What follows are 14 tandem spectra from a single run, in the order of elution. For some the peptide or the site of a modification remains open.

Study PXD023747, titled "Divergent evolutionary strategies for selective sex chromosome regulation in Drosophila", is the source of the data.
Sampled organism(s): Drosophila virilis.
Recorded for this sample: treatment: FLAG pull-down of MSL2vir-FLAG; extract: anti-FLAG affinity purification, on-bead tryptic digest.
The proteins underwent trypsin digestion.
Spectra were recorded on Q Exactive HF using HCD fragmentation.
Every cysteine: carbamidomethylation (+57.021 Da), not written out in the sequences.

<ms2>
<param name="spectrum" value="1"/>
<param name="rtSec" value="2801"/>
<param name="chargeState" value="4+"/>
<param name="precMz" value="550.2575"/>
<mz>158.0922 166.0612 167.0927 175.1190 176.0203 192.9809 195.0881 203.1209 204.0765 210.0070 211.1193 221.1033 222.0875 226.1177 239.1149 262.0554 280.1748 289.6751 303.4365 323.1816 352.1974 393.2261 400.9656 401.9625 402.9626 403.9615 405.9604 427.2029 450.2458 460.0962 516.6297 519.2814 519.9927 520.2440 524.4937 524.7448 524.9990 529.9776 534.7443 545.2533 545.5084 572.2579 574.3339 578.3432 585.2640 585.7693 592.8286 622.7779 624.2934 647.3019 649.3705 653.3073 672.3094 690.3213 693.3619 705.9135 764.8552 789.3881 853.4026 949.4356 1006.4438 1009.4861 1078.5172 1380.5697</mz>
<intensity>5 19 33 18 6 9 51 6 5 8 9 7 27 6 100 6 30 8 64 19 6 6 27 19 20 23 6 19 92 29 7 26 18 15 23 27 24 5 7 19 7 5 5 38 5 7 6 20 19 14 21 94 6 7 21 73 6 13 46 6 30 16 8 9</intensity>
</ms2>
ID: THSGERPYVCGVCDKGFAR selected as M+2 (confident, 99%)
Measured neutral mass: 2197.001 Da (M+2 peak)
Order not fixed by the main ion series: G4-R6, P7-V9, F17-A18
Fragment annotation:
| m/z | ion |
|---|---|
| 158.0922 | y(1)-NH3 |
| 175.1190 | y(1) |
| 211.1193 | a(2) |
| 221.1033 | b(2)-H2O |
| 239.1149 | b(2) |
| 289.6751 | y(5)++ |
| 393.2261 | y(3) |
| 427.2029 | y(7)++ |
| 450.2458 | y(4) |
| 524.4937 | y(18)++++ |
| 524.7448 | y(18)++++ 13C |
| 524.9990 | y(18)++++ 13C2 |
| 545.2533 | p-H2O++++ |
| 545.5084 | p-NH3++++ |
| 578.3432 | y(5) |
| 585.2640 | y(10)++ |
| 585.7693 | y(10)++ 13C |
| 622.7779 | b(11)++ |
| 624.2934 | y(16)+++ |
| 653.3073 | y(17)+++ |
| 672.3094 | b(12)++ |
| 693.3619 | y(6) |
| 764.8552 | y(13)++ |
| 853.4026 | y(7) |
| 1009.4861 | y(9) |

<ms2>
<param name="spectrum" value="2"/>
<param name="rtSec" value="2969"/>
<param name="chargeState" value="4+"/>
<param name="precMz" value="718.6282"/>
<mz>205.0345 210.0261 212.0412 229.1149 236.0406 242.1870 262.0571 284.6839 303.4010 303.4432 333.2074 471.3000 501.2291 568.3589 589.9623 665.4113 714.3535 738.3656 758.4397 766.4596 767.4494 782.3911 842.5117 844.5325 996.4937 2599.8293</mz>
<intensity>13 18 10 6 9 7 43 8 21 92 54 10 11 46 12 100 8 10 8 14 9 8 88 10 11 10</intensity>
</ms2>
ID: FAESSPKPSTSISTAKDDAAITPPPAKR selected as M+1 (possible, 60%) or another sequence or form (possible, 40%)
Measured neutral mass: 2870.484 Da (M+1 peak)
Fragment annotation:
| m/z | ion |
|---|---|
| 284.6839 | y(5)++ |
| 333.2074 | y(6)++ |
| 471.3000 | y(4) |
| 568.3589 | y(5) |
| 665.4113 | y(6) |
| 766.4596 | y(7) |
| 996.4937 | b(20)++ |

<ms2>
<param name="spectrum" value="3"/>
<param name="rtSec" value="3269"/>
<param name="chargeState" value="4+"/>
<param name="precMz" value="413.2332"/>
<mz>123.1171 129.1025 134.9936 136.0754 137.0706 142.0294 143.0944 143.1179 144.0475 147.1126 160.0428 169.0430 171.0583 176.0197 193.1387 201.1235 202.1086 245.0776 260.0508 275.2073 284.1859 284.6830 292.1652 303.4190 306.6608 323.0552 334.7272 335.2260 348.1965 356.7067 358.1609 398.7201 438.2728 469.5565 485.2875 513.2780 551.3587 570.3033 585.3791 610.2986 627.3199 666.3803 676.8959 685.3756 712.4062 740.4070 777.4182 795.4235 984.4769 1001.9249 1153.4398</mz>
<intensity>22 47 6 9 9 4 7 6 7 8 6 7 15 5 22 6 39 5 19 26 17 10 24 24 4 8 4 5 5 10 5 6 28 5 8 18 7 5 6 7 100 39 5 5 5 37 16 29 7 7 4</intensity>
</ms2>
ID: LGIRADNIEDIYKK selected as M+2 (confident, 99%)
Measured neutral mass: 1648.904 Da (M+2 peak)
Order not fixed by the main ion series: L1-N7
Fragment annotation:
| m/z | ion |
|---|---|
| 129.1025 | y(1)-H2O |
| 136.0754 | Imm-Y |
| 143.1179 | a(2) |
| 147.1126 | y(1) |
| 275.2073 | y(2) |
| 358.1609 | internal IED |
| 438.2728 | y(3) |
| 551.3587 | y(4) |
| 666.3803 | y(5) |
| 712.4062 | a(7) |
| 740.4070 | b(7) |
| 777.4182 | y(6)-H2O |
| 795.4235 | y(6) |

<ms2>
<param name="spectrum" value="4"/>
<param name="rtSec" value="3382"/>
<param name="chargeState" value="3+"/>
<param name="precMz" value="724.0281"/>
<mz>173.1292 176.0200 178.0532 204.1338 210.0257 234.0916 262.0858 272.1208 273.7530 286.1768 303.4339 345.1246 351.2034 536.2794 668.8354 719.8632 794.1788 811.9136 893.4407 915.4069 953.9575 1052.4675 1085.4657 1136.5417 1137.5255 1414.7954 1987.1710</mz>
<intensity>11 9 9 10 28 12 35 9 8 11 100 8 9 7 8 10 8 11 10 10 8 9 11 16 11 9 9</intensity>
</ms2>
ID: TCTALALTTVENNDKANFGK selected as M+2 (probable, 90%)
Measured neutral mass: 2169.062 Da (M+2 peak)
Order not fixed by the main ion series: T1-C2, T3-T8, T9-V10, E11-N12, N13-K15, A16-N17, G19-K20
Fragment annotation:
| m/z | ion |
|---|---|
| 204.1338 | y(2) |
| 234.0916 | a(2) |
| 262.0858 | b(2) |
| 286.1768 | internal TAL |
| 345.1246 | b(3)-H2O |
| 351.2034 | y(3) |
| 536.2794 | y(5) |
| 668.8354 | y(12)++ |
| 893.4407 | y(8) |
| 1136.5417 | y(10) |

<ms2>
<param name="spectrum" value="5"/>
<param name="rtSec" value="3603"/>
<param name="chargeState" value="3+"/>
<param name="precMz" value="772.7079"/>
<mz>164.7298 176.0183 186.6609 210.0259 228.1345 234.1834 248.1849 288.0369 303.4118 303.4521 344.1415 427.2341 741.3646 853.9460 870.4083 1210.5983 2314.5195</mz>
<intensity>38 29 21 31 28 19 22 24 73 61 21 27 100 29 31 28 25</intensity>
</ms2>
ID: VQGVYEDQWLNIEPGTSSHR selected as M+1 (possible, 60%) or another sequence or form (possible, 40%)
Measured neutral mass: 2315.102 Da (M+1 peak)
Fragment annotation:
| m/z | ion |
|---|---|
| 228.1345 | b(2) |
| 741.3646 | y(7) |
| 870.4083 | y(8) |
| 1210.5983 | y(11) |

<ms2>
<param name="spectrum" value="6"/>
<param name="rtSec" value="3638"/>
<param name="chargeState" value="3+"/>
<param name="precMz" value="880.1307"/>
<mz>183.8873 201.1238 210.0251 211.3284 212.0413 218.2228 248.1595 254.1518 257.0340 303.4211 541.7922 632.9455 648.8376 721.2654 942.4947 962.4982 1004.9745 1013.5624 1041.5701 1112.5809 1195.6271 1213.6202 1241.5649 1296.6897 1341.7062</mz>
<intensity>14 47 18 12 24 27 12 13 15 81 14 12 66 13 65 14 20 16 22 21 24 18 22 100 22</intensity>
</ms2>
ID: TLDDRDLLVATQPGEVIRHEMTK selected as M+1 (probable, 90%)
Measured neutral mass: 2637.370 Da (M+1 peak)
Order not fixed by the main ion series: T1-L8, P13-E15, V16-M21, T22-K23
Fragment annotation:
| m/z | ion |
|---|---|
| 248.1595 | y(2) |
| 648.8376 | y(11)++ |
| 942.4947 | b(8) |
| 1013.5624 | y(8) |
| 1041.5701 | b(9) |
| 1112.5809 | b(10) |
| 1195.6271 | b(21)++ |
| 1213.6202 | b(11) |
| 1296.6897 | y(11) |
| 1341.7062 | b(12) |

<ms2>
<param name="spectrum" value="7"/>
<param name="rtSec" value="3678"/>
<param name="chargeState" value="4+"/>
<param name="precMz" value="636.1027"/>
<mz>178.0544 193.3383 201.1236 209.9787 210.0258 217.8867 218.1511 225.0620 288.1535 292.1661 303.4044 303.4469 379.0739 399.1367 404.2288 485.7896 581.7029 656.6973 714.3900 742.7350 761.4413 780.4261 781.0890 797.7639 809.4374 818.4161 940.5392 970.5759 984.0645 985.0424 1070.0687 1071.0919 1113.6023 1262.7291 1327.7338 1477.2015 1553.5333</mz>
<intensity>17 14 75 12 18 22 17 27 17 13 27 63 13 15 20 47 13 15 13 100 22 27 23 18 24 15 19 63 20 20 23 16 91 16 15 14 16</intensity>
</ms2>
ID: LSLSGDSTEKFIYKPKDLIWAK selected as M+2 (probable, 90%)
Measured neutral mass: 2540.382 Da (M+2 peak)
Order not fixed by the main ion series: G5-D6, T8-K10, F11-K14, P15-I19, A21-K22
Fragment annotation:
| m/z | ion |
|---|---|
| 201.1236 | b(2) |
| 218.1511 | y(2) |
| 288.1535 | internal SLS |
| 292.1661 | internal YK |
| 404.2288 | y(3) |
| 485.7896 | y(8)++ |
| 742.7350 | y(19)+++ |
| 761.4413 | y(12)++ |
| 780.4261 | y(20)+++ |
| 809.4374 | y(21)+++ |
| 940.5392 | y(15)++ |
| 970.5759 | y(8) |
| 984.0645 | y(16)++ |
| 1070.0687 | y(18)++ |
| 1113.6023 | y(19)++ |

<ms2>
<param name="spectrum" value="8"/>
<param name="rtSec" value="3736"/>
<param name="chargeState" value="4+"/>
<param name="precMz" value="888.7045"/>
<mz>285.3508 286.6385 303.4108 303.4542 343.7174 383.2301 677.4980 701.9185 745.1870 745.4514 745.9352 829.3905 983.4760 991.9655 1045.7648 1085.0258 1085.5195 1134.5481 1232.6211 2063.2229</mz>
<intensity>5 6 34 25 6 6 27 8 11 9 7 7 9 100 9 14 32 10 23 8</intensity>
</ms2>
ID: QATATLVDSLSPVVSVPTQDISESNHRDNNVTR selected as M+1 (possible, 60%) or another sequence or form (possible, 40%)
Measured neutral mass: 3550.789 Da (M+1 peak)
Fragment annotation:
| m/z | ion |
|---|---|
| 383.2301 | internal SPVV |
| 983.4760 | b(28)+++ |
| 991.9655 | y(17)++ |
| 1085.0258 | y(19)++ |
| 1085.5195 | y(19)++ 13C |
| 1134.5481 | y(20)++ |
| 1232.6211 | y(22)++ |

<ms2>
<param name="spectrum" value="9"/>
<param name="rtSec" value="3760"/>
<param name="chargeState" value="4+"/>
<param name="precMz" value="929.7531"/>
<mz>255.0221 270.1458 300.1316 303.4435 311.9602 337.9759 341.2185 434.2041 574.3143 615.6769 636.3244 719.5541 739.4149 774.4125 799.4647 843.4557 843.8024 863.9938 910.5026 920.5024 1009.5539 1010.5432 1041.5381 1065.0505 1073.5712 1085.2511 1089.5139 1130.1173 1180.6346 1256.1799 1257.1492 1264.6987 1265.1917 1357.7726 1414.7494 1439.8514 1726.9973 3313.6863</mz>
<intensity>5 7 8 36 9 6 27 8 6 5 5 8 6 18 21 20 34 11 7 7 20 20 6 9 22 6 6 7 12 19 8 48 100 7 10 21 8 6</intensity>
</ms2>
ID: NIIFTNAINGQPATIQYQTADGTILKQPKIEGQK selected as M+2 (possible, 45%) or NIIFTNAIN[Deamidated]GQPATIQYQTADGTILKQPKIEGQK selected as M+1 (possible, 45%) or another sequence or form (unlikely, 10%)
Measured neutral mass: 3714.983 Da (M+2 peak)
Fragment annotation (top candidate):
| m/z | ion |
|---|---|
| 270.1458 | internal PAT |
| 300.1316 | internal NGQ |
| 341.2185 | b(3) |
| 434.2041 | internal FTNA |
| 574.3143 | y(5) |
| 774.4125 | b(7) |
| 799.4647 | y(7) |
| 843.4557 | y(23)+++ |
| 863.9938 | y(16)++ |
| 910.5026 | y(8)-NH3 |
| 1009.5539 | y(18)++ |
| 1041.5381 | b(10)-NH3 |
| 1065.0505 | y(19)-NH3++ |
| 1073.5712 | y(19)++ |
| 1085.2511 | b(30)+++ |
| 1130.1173 | y(20)++ |
| 1180.6346 | y(21)++ |
| 1256.1799 | y(23)-NH3++ |
| 1264.6987 | y(23)++ |
| 1265.1917 | y(23)++ 13C |
| 1439.8514 | y(13) |
| 1726.9973 | y(16) |

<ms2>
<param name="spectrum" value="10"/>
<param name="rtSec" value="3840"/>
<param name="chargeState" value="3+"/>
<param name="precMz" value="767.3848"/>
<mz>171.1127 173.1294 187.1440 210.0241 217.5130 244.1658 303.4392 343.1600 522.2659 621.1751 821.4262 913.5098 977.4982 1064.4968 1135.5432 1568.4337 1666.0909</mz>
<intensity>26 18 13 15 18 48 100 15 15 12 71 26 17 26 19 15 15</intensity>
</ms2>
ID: AVATTSIFGNTTANEPTTMFPK selected as M+1 (probable, 90%)
Measured neutral mass: 2299.133 Da (M+1 peak)
Order not fixed by the main ion series: A1-V2, A3-T12, N14-E15, P16-T18, M19-F20, P21-K22
Fragment annotation:
| m/z | ion |
|---|---|
| 171.1127 | b(2) |
| 244.1658 | y(2) |
| 522.2659 | y(4) |
| 821.4262 | y(7) |
| 1064.4968 | y(9) |
| 1135.5432 | y(10) |

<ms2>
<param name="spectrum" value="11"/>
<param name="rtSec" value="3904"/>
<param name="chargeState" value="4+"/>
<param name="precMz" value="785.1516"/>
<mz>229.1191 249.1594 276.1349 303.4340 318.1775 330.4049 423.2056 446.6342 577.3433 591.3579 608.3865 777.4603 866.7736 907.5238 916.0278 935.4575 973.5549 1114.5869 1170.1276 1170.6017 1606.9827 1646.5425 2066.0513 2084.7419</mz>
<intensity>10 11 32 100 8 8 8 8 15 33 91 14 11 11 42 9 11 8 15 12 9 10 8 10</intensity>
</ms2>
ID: GFAFVEFDDYDPVDKVVLQKQHQLNGK selected as M+1 (possible, 60%) or another sequence or form (possible, 40%)
Measured neutral mass: 3136.577 Da (M+1 peak)
Fragment annotation:
| m/z | ion |
|---|---|
| 276.1349 | b(3) |
| 318.1775 | y(3) |
| 423.2056 | b(4) |
| 907.5238 | y(16)-NH3++ |
| 916.0278 | y(16)++ |
| 973.5549 | y(17)++ |

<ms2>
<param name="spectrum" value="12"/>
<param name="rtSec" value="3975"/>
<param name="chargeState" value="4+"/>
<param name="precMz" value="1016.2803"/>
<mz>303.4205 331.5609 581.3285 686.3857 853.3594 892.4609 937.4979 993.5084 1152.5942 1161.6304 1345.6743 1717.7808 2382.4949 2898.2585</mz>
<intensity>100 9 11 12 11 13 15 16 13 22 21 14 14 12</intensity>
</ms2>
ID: SVLEQHIEGGMLQESELPRGEELQPLSLSIDKELEK selected as M+1 (possible, 60%) or another sequence or form (possible, 40%)
Measured neutral mass: 4061.092 Da (M+1 peak)
Fragment annotation:
| m/z | ion |
|---|---|
| 581.3285 | y(10)++ |
| 686.3857 | y(12)++ |
| 993.5084 | b(9) |
| 1161.6304 | y(10) |
| 1345.6743 | b(24)++ |

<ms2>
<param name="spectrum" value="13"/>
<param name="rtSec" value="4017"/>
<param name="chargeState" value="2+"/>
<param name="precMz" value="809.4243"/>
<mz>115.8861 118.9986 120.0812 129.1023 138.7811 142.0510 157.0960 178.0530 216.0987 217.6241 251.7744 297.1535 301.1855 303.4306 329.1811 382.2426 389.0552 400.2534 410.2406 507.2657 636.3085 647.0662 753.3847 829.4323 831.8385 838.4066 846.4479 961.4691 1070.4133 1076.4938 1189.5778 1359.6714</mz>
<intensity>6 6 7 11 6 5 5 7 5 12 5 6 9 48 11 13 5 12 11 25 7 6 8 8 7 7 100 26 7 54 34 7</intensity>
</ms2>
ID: VGTGLIDDPLEAFNR selected as M+1 (confident, 99%)
Measured neutral mass: 1616.834 Da (M+1 peak)
Order not fixed by the main ion series: V1-G2, G4-L5, P9-L10, A12-R15
Fragment annotation:
| m/z | ion |
|---|---|
| 120.0812 | Imm-F |
| 129.1023 | a(2) |
| 157.0960 | b(2) |
| 216.0987 | internal GTG |
| 297.1535 | b(4)-H2O |
| 329.1811 | internal GTGL |
| 410.2406 | b(5)-H2O |
| 507.2657 | y(4) |
| 636.3085 | y(5) |
| 846.4479 | y(7) |
| 961.4691 | y(8) |
| 1076.4938 | y(9) |
| 1189.5778 | y(10) |
| 1359.6714 | y(12) |

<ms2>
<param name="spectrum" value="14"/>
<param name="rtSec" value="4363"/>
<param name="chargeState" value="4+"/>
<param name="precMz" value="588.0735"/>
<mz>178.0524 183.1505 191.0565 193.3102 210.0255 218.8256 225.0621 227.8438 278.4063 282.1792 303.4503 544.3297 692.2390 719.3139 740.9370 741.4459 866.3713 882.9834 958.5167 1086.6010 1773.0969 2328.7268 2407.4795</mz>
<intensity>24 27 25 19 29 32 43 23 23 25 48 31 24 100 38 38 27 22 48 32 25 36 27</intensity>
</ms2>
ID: SRMESQFPLALKLIDEALER selected as M+3 (possible, 60%) or another sequence or form (possible, 40%)
Measured neutral mass: 2348.265 Da (M+3 peak)
Fragment annotation:
| m/z | ion |
|---|---|
| 282.1792 | internal PLA |
| 719.3139 | b(6) |
| 740.9370 | y(13)++ |
| 866.3713 | b(7) |
| 958.5167 | y(8) |
| 1086.6010 | y(9) |